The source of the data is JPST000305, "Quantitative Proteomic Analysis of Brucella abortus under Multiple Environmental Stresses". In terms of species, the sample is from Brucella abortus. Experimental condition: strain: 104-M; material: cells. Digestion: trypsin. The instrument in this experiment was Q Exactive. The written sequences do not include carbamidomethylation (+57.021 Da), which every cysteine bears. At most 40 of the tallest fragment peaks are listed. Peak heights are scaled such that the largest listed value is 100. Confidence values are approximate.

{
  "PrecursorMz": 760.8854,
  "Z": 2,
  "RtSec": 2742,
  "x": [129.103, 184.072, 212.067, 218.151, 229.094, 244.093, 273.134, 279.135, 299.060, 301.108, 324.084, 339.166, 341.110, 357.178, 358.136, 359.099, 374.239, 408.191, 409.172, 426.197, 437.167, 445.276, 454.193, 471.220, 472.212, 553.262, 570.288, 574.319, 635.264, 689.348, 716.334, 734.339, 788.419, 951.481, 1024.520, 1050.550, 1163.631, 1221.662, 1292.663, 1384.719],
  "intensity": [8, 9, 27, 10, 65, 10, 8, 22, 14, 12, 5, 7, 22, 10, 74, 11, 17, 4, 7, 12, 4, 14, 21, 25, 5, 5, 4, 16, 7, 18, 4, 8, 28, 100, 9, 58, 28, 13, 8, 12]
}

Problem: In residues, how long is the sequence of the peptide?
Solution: Residue count: 14.

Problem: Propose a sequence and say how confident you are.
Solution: NNELVYVDEAGVAK - confident, 99%

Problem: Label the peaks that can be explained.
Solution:
m/z 129.103: y1-H2O
m/z 212.067: b2-NH3
m/z 218.151: y2
m/z 229.094: b2
m/z 244.093: int NE
m/z 339.166: int NEL-H2O
m/z 341.110: b3-NH3
m/z 357.178: int NEL
m/z 358.136: b3
m/z 374.239: y4
m/z 445.276: y5
m/z 454.193: b4-NH3
m/z 471.220: b4
m/z 553.262: b5-NH3
m/z 570.288: b5
m/z 574.319: y6
m/z 689.348: y7
m/z 716.334: b6-NH3
m/z 788.419: y8
m/z 951.481: y9
m/z 1050.550: y10
m/z 1163.631: y11
m/z 1292.663: y12

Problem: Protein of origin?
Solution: DUF1176 domain-containing protein (BruAb1_1498, Q57C08), residues 100 to 113.

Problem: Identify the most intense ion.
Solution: Peak at m/z 951.481, assigned y9: the last 9 residues (YVDEAGVAK), charge 1+.

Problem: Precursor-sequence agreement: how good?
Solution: Compared with the calculated m/z (760.8832), the error amounts to +2.9 ppm.